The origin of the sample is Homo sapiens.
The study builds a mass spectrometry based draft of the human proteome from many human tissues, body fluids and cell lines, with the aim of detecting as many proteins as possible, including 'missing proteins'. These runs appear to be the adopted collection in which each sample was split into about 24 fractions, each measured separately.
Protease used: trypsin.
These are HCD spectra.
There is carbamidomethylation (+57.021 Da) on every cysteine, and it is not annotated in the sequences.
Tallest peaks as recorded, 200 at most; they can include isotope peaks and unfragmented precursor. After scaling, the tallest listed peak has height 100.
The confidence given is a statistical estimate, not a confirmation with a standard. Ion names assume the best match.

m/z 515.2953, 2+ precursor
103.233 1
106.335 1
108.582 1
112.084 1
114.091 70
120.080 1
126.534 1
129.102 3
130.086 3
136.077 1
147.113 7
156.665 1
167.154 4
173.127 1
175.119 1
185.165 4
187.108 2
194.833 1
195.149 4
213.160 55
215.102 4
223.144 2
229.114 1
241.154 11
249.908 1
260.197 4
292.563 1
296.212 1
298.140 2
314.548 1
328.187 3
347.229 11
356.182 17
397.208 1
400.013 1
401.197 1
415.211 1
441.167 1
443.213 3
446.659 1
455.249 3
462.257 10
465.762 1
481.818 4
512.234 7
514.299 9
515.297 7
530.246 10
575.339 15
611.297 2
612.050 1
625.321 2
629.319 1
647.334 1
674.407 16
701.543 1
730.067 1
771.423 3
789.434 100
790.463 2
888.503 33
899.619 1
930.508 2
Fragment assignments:
147.113: y1 +K
260.197: y2 +I
347.229: y3 +S
462.257: y4 +D
575.339: y5 +L
674.407: y6 +V
789.434: y7 +D
888.503: y8 +V
241.154: b2 +[+42.0106]-VV
356.182: b3 +D
455.249: b4 +V
129.102: y1-H2O
130.086: y1-NH3
771.423: y7-H2O
223.144: b2-H2O
114.091: a1
213.160: a2
328.187: a3
515.297: precursor^2
187.108: int. VD-CO
215.102: int. VD
443.213: int. DVLD
Suggested sequence: [+42.0106]-VVDVLDSIK (0.99)
Modified residues: acetylation on the N-terminus
Molecular formula: C46H80N10O16
Calculated mass: 1028.5754 Da
Precursor error: +0.7 ppm
Matched intensity: 82%
Protein's organism: Homo sapiens
Neutral mass: 1028.576 Da
Order not shown by the fragments: none